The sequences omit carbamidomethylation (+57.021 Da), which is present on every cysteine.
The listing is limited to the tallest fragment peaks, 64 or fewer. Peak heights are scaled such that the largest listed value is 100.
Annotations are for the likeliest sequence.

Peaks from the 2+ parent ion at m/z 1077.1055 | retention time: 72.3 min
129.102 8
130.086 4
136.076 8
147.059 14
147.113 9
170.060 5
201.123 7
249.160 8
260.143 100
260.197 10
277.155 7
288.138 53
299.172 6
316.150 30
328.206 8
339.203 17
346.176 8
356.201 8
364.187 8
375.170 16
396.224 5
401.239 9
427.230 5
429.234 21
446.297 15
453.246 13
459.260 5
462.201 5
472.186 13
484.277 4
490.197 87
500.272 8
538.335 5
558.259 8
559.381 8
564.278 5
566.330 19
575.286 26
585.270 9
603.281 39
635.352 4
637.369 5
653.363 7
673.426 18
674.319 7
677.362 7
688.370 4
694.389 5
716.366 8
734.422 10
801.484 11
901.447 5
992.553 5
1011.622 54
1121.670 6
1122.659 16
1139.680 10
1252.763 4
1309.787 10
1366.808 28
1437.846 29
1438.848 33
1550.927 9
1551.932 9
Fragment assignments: 129.102 y1-H2O, 130.086 y1-NH3, 147.059 a1, 147.113 y1, 201.123 internal IS, 260.143 a2, 260.197 y2, 288.138 b2, 299.172 internal GIQ, 316.150 internal ISD, 339.203 internal IQP, 375.170 b3, 396.224 internal GIQP, 429.234 internal ISDL, 446.297 y4, 453.246 internal PLQN, 462.201 a4, 472.186 b4-H2O, 490.197 b4, 559.381 y5, 566.330 internal PLQNL, 575.286 a5, 585.270 b5-H2O, 603.281 b5, 653.363 internal PLQNLS, 673.426 y6, 688.370 a6, 716.366 b6, 801.484 y7, 901.447 b9, 1011.622 y9, 1121.670 y10-H2O, 1122.659 y10-NH3, 1139.680 y10, 1252.763 y11, 1309.787 y12, 1366.808 y13, 1437.846 y14, 1438.848 y14 isotope, 1550.927 y15, 1551.932 y15 isotope
Call: [Carbamyl]-MISDLIAGGIQPLQNLSVLK
Confidence: very strong, 99%
Other possibilities: none found
Chemical formula: C95H165N25O29S | Matched intensity: 84% | Cleavages seen: 16 of 19 | Protein: Maleylacetoacetate isomerase (GSTZ1, O43708) | Location: 101-120 | Protein's organism: Homo sapiens | Precursor neutral mass: 2152.196 Da

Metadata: The analysed material came from Homo sapiens. Conditions of this sample: clinical group: histologically normal; time: fetal; material: testis; extract: SDS-PAGE gel protein fractionation; method: gel fractionation, LTQ Orbitrap Velos; fraction: 20. The enzyme used for digestion was trypsin. Fragment ions were generated by HCD.